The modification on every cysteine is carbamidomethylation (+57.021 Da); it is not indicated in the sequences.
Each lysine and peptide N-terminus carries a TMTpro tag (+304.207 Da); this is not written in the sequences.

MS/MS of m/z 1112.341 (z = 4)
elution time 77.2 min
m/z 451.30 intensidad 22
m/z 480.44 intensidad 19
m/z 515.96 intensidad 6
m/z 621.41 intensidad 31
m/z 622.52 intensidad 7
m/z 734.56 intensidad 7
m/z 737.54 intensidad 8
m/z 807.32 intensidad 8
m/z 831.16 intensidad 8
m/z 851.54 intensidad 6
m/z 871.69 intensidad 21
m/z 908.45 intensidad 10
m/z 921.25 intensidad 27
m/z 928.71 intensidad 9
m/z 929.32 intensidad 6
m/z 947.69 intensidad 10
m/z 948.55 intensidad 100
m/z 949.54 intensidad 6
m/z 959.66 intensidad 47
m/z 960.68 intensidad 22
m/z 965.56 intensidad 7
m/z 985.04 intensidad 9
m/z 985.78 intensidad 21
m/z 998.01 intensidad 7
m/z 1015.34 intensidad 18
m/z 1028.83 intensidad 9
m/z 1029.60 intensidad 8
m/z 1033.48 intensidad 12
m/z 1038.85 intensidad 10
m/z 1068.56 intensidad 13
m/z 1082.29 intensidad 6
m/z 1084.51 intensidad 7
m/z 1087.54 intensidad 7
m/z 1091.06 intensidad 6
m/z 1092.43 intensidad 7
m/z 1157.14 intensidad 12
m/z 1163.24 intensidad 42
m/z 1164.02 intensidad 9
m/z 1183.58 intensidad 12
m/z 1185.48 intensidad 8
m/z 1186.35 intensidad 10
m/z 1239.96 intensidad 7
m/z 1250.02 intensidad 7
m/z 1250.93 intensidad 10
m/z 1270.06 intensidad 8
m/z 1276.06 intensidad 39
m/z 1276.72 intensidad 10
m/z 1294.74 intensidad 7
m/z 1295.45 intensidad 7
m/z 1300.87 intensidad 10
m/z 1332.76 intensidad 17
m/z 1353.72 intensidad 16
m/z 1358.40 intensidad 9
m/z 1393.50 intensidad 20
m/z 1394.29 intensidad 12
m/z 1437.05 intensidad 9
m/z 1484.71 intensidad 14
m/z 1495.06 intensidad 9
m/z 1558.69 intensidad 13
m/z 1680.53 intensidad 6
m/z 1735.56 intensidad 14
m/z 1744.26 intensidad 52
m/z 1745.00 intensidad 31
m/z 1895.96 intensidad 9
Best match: KPPVPLDWAEVQSQGEETN[Deamidated]ASDQQNEPQLGLK
Estimated confidence: about even, 55%
Alternatives: KPPVPLDWAEVQSQGEETNASDQQNEPQLGLK as its M+1 isotope (less likely, 25%); other (less likely, 20%)
The extra dalton could be deamidation or an isotope peak.
Fragment matches (best match): y1+ 451.30, y6++ 480.44, b4++ 515.96, y3+ 621.41, y3+ isotope 622.52, y4+ 734.56, b1+ 737.54, b9++ 807.32, y12++ 831.16, b10++ 871.69, b11++ 921.25, y6+ 959.66, y6+ isotope 960.68, b12++ 985.04, b13++ 1028.83, y16++ 1038.85, b16++ or y8-NH3+ 1185.48, y20++ 1239.96, b17++ 1250.02, y21-H2O++ 1294.74, b18++ 1300.87, b19++ 1358.40, b21++ 1437.05, b22++ 1495.06, b23++ 1558.69, b26-H2O++ 1735.56, b26++ 1744.26

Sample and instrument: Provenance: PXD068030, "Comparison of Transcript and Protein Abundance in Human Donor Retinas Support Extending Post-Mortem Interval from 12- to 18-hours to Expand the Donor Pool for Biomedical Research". Derived from Homo sapiens. Sample conditions: material: retina (macular punch inferior to fovea); mixed in multiplex: post-mortem interval 12 h and 18 h, 7 donors; fraction: high pH fraction 29% acetonitrile. Digestion was done with trypsin. Instrument: Orbitrap Eclipse (fragmentation by CID). Expect fragment mass errors of up to 0.5 m/z.